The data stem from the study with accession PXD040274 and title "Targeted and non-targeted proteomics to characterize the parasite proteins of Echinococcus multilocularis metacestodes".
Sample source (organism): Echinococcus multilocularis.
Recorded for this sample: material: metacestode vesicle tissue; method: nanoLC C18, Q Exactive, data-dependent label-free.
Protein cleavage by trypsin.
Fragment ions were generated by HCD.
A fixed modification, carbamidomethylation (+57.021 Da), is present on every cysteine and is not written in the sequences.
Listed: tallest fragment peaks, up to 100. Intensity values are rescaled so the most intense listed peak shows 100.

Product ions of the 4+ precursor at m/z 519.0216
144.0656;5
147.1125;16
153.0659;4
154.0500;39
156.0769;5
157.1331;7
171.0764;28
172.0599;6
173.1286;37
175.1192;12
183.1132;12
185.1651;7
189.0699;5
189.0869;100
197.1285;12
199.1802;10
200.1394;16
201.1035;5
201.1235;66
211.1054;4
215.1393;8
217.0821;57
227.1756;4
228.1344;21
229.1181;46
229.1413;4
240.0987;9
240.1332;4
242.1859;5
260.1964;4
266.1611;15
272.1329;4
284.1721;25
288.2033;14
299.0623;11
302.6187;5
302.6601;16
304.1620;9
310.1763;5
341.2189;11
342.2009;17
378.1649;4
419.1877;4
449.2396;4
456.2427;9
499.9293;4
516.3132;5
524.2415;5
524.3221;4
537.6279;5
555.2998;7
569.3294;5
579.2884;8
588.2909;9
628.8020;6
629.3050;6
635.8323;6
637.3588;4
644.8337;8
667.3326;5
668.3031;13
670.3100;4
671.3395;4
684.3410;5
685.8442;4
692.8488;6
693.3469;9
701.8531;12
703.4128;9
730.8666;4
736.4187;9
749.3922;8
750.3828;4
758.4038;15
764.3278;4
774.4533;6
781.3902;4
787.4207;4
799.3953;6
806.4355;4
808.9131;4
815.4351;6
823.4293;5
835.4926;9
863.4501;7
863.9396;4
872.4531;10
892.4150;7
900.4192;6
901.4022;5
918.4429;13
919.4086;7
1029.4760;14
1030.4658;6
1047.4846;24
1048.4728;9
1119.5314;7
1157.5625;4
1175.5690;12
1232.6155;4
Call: SEIDLLNIKETFDRDHK (99%)
Modified residues: none
Error: +1.7 ppm
Protein: Annexin (EmuJ_000193700, A0A087W0H7)
Position in protein: 313-329
Order not fixed by the main ion series: S1-E2, D4-L5, T11-D13, R14-D15
Fragment assignments: 147.1125 y1; 284.1721 y2; 555.2998 y4; 918.4429 y7; 1047.4846 y8; 524.2415 y8++; 1175.5690 y9; 588.2909 y9++; 644.8337 y10++; 701.8531 y11++; 758.4038 y12++; 872.4531 y14++; 217.0821 b2; 266.1611 y2-H2O; 799.3953 y6-H2O; 900.4192 y7-H2O; 901.4022 y7-NH3; 1029.4760 y8-H2O; 1030.4658 y8-NH3; 1157.5625 y9-H2O; 579.2884 y9-H2O++; 635.8323 y10-H2O++; 692.8488 y11-H2O++; 693.3469 y11-NH3++; 749.3922 y12-H2O++; 806.4355 y13-NH3++; 863.4501 y14-H2O++; 863.9396 y14-NH3++; 189.0869 a2; 341.2189 internal LLN; 342.2009 internal IDL; 378.1649 internal ETF; 456.2427 internal DLLN